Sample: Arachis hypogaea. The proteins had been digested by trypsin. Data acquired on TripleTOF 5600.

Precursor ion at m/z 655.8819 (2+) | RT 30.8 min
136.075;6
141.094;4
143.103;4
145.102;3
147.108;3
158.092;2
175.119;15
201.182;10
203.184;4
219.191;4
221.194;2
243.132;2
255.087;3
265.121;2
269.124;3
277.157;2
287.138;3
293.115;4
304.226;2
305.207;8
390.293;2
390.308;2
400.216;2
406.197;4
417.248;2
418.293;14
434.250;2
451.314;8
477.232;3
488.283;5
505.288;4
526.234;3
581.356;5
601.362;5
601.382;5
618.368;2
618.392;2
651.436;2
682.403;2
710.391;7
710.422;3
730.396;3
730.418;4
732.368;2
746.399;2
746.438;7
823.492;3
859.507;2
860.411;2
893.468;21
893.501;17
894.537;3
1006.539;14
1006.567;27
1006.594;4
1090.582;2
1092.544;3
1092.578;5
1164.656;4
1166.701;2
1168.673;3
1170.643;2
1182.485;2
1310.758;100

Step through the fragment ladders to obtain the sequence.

A neutral mass of 1309.749 Da follows from the precursor at m/z 655.8819 with charge 2+.

We read the y series from the C-terminus, starting from water plus a proton (19.018):
y1 175.119: +156.101 = R
y3 417.248: +242.129 = possibly E + L/I (order not shown)
y4 488.283: +71.035 = A
y5 601.362: +113.079 = L/I
y6 730.418: +129.056 = E
y7 893.468: +163.050 = Y
Step from the last y ion to MH+: 417.29 = L/I with the terminal +304.21

b-ion series, N-terminus onward, starting at 1.007 (a proton):
b1 418.293: +417.286 = L/I with the terminal +304.21
b2 581.356: +163.063 = Y
b3 710.391: +129.035 = E
b4 823.492: +113.101 = L/I
b5 894.537: +71.045 = A
From the final b ion to the whole peptide (MH+ minus water): 398.21 = residues not identified by this step

These steps get as far as [+304.2054]-LYELA[gap 242.129]R, leaving the gaps open. Each L may be isoleucine.

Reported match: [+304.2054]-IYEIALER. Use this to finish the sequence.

242.129 Da is LE, whose residues add up to 242.127.
Whole peptide: calculated 1309.755 Da, measured 1309.749.

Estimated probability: 99%
Matched peaks: 1310.76 p, 893.47 y7, 175.12 y1, 418.29 b1, 710.39 b3, 136.08 imm(Y), 601.36 y5, 581.36 b2, 488.28 y4, 730.42 y6, 406.20 internal-YEI, 823.49 b4, 894.54 b5, 287.14 y2-NH3, 477.23 internal-YEIA, 390.31 a1, 400.22 y3-NH3, 682.40 a3, 417.25 y3, 158.09 y1-NH3